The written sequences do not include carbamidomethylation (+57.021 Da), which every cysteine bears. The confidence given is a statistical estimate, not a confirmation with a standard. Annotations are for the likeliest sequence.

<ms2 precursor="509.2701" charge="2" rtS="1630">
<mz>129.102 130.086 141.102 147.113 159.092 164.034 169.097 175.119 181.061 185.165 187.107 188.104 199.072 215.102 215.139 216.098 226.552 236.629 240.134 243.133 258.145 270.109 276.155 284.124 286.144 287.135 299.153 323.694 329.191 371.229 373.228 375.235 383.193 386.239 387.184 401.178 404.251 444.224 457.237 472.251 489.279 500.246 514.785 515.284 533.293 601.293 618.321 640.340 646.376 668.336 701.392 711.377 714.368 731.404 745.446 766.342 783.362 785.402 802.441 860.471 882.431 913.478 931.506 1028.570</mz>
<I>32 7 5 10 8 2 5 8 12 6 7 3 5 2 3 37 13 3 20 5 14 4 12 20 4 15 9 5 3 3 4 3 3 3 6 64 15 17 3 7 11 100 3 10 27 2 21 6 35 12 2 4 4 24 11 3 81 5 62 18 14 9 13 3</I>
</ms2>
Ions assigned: y1 at 175.119; y3 at 375.235; y4 at 489.279; y5 at 618.321; y6 at 731.404; y7 at 802.441; b2 at 216.098; b3 at 287.135; y4-NH3 at 472.251; y4-NH3 2+ at 236.629; y5-NH3 at 601.293; y8-NH3 at 913.478; y8-NH3 2+ at 457.237; b2-NH3 at 199.072; b3-NH3 at 270.109; b4-NH3 at 383.193; a2 at 188.104
Peptide call: SQALENSLR
Match probability: 99%
Mods: none
Molecular formula: C41H72N14O16
Calculated monoisotopic mass: 1016.5251 Da
Share of listed intensity explained: 25%
Bonds covered: 6 of 8
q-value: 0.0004
Protein match: HD superfamily hydrolase (Ferpe_1347, H9UD31)
Order taken from the database: S1-Q2, S7-L8
Likely co-fragmented peptide: REDVPADVIEKEK (3+, m/z 509.94): y1 at 147.113; y2 at 276.155; b3 at 401.178; y3 at 404.251; b4 at 500.246; y4 at 533.293; y5 at 646.376; b6 at 668.336; y6 at 745.446; b7 at 783.362; y7 at 860.471; b8 at 882.431; y8 at 931.506

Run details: Species: Fervidobacterium pennivorans DSM 9078. Sample details: strain: DSM 9078; genome: CP003260. Enzyme used for proteolysis: trypsin. Tandem mass spectra were obtained on Orbitrap Exploris 480.